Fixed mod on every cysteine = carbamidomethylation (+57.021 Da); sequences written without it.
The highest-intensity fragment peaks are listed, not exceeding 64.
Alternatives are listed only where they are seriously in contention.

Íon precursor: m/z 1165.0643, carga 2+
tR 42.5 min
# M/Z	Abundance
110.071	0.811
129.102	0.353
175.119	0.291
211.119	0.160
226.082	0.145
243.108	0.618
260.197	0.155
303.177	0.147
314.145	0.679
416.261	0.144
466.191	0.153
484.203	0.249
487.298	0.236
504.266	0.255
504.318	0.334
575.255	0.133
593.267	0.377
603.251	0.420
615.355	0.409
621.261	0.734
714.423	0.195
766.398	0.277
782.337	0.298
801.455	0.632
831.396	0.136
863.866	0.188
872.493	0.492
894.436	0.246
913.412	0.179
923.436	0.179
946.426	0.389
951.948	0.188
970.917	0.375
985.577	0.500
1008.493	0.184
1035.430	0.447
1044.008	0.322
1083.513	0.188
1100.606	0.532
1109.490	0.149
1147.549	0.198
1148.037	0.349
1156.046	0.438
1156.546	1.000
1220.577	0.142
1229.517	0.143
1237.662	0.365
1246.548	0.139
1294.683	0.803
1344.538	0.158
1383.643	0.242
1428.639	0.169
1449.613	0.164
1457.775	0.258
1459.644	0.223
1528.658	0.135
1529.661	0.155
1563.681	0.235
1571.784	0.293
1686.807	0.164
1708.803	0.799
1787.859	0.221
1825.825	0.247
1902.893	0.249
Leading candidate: NQALN[Deamidated]TDNYGHDLASVQALQR
Posterior probability: 99%
Mass error: +2.0 ppm; Explained intensity: 56%; Bond coverage: 18 of 20; Species: Homo sapiens; Precursor neutral mass: 2328.114 Da
Assigned peaks:
175.119	y1 +R
303.177	y2 +Q
416.261	y3 +L
487.298	y4 +A
615.355	y5 +Q
714.423	y6 +V
801.455	y7 +S
872.493	y8 +A
985.577	y9 +L
1100.606	y10 +D
1237.662	y11 +H
1294.683	y12 +G
1571.784	y14 +NY
1686.807	y15 +D
1787.859	y16 +T
894.436	y16++
1902.893	y17 +N[Deamidated]
951.948	y17++
1008.493	y18++ +L
1044.008	y19++ +A
243.108	b2 +NQ
314.145	b3 +A
1035.430	b9
1229.517	b11 +GH
1344.538	b12 +D
1528.658	b14 +LA
226.082	b2-NH3
1156.046	precursor-H2O++
1156.546	precursor-NH3++
110.071	imm H
1529.661	b14 M+1

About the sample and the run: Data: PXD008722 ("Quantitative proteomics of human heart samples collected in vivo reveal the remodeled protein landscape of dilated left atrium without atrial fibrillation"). This one is from Homo sapiens. The protease here was trypsin. Spectra from Q Exactive, fragmentation method HCD.